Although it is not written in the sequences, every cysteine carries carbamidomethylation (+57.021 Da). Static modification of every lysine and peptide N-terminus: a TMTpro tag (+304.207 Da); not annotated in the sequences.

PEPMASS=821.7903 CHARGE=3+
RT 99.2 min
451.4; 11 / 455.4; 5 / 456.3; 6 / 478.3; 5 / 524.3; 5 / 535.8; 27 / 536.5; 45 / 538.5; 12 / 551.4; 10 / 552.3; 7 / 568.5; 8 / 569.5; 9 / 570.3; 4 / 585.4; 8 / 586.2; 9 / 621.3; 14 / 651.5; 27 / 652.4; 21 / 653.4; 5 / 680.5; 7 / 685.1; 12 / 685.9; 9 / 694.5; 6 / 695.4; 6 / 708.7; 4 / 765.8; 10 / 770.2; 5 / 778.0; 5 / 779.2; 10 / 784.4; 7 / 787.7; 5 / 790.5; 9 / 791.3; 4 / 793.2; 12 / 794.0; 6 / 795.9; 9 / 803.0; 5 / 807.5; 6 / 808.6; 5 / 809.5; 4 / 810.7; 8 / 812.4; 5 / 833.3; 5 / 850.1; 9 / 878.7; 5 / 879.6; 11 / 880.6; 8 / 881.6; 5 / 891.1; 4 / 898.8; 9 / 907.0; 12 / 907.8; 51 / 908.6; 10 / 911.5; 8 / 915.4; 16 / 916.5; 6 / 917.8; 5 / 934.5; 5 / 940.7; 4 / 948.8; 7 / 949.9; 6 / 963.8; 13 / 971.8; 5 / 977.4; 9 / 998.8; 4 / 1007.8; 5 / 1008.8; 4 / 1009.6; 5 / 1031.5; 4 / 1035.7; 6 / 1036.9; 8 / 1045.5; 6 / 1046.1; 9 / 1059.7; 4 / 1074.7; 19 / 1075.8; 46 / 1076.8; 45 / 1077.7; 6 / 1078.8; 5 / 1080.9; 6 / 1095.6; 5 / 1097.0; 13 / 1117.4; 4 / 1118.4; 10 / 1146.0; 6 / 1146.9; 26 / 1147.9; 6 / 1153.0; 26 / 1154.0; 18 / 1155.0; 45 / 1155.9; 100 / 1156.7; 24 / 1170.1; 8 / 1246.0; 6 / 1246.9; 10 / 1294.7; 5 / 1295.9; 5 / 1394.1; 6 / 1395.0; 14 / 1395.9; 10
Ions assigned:
651.5: y5
535.8: b4++
621.3: b6++
963.8: b12++
793.2: b9++
685.1: b7++
907.0: b11++
538.5: y4
879.6: y7
880.6: y7 13C
1294.7: y11
1095.6: y9
Proposed sequence: SKMDVAQSELDIYLSR
Confidence in the match: 99%
Mass error: +6.3 ppm; Bond coverage: 7 of 15; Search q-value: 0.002; Species: Homo sapiens; Observed mass: 2462.349 Da

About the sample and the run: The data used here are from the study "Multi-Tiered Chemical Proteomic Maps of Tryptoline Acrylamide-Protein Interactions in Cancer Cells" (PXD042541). The sample was obtained from Homo sapiens. Conditions of this sample: strain: Ramos; material: cells. Proteins were subjected to digestion with trypsin. Frag. method: CID. Fragment m/z values are accurate only to about 0.5.